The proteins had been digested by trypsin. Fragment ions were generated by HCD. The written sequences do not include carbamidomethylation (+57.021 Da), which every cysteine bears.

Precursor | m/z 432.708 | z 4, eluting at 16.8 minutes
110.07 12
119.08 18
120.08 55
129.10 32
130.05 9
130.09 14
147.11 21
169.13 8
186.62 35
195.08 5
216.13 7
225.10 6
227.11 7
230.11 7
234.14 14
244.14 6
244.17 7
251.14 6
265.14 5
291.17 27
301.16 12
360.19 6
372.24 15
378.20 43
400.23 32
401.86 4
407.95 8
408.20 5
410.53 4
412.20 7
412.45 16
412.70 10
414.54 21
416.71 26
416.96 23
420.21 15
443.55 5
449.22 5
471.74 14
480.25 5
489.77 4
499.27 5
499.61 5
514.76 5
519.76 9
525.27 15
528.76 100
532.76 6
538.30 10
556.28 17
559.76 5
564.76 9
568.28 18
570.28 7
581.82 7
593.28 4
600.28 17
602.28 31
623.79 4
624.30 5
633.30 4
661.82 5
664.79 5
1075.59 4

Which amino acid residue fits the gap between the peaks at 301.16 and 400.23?
The spacing of 99.07 matches valine (V), whose residue mass is 99.07.

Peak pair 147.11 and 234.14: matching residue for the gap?
Delta = 87.03; match: serine (S) (residue mass 87.03).

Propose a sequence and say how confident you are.
1. SRGVEAARDNM[Oxidation]FSGSK (99%)

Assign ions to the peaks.
147.11 [y1+] | 234.14 [y2+] | 291.17 [y3+] | 378.20 [y4+] | 525.27 [y5+] | 564.76 [y10++] | 600.28 [y11++] | 664.79 [y12++] | 244.14 [b2+] | 301.16 [b3+] | 400.23 [b4+] | 265.14 [b5++] | 471.74 [b9++] | 528.76 [b10++] | 602.28 [b11++] | 401.86 [b11+++] | 129.10 [y1-H2O+] | 130.09 [y1-NH3+] | 216.13 [y2-H2O+] | 360.19 [y4-H2O+] | 532.76 [y10-CH4SO++] | 568.28 [y11-CH4SO++] | 227.11 [b2-NH3+] | 519.76 [b10-H2O++] | 593.28 [b11-H2O++] | 372.24 [a4+] | 416.71 [p-CH4SO++++] | 120.08 [immonium F] | 416.96 [p-CH4SO++++ isotope]

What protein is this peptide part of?
Glucose-6-phosphate isomerase (Gpi, P06745, Mus musculus), residues 74 to 89 (shared; other genes: 1).

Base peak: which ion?
m/z 528.76 is assigned as b10++, that is, the first 10 residues (SRGVEAARDN), charge 2+.

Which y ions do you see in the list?
y1, y2, y3, y4, y5, y10, y11 and y12.